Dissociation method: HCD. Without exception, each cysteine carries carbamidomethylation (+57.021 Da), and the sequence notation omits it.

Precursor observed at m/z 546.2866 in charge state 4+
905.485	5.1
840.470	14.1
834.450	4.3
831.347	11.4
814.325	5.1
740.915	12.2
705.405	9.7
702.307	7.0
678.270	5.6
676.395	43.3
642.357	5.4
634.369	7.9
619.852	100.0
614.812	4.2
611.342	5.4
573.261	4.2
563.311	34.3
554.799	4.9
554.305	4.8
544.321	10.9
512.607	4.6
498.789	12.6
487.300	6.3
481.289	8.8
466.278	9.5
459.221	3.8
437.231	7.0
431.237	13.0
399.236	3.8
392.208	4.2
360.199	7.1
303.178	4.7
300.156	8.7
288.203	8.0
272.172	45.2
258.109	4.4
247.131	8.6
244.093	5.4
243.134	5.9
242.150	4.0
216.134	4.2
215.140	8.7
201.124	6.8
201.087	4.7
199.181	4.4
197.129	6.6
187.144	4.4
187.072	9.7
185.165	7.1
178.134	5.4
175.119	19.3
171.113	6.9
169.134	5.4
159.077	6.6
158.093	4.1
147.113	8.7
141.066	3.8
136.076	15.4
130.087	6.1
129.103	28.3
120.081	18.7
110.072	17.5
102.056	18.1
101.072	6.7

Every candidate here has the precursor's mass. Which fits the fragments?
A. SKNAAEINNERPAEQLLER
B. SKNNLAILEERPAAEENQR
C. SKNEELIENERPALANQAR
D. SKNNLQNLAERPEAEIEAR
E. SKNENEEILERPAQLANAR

Answer: E
Matched b and y ions: 2 for A, 3 for B, 6 for C, 2 for D and 15 for E.

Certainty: 99%
Marked peaks:
m/z 101.072: immonium Q
m/z 102.056: immonium E
m/z 158.093: y1-NH3
m/z 175.119: y1
m/z 215.140: int EI-CO
m/z 216.134: b2
m/z 242.150: int QL
m/z 243.134: int EI
m/z 244.093: int NE
m/z 360.199: y3
m/z 399.236: int LER
m/z 431.237: y4
m/z 459.221: b4
m/z 498.789: y9^2
m/z 544.321: y5
m/z 554.305: y10-H2O^2
m/z 554.799: y10-NH3^2
m/z 563.311: y10^2
m/z 573.261: b5
m/z 611.342: y11-NH3^2
m/z 619.852: y11^2
m/z 676.395: y12^2
m/z 702.307: b6
m/z 740.915: y13^2
m/z 814.325: b7-NH3
m/z 831.347: b7
m/z 840.470: y8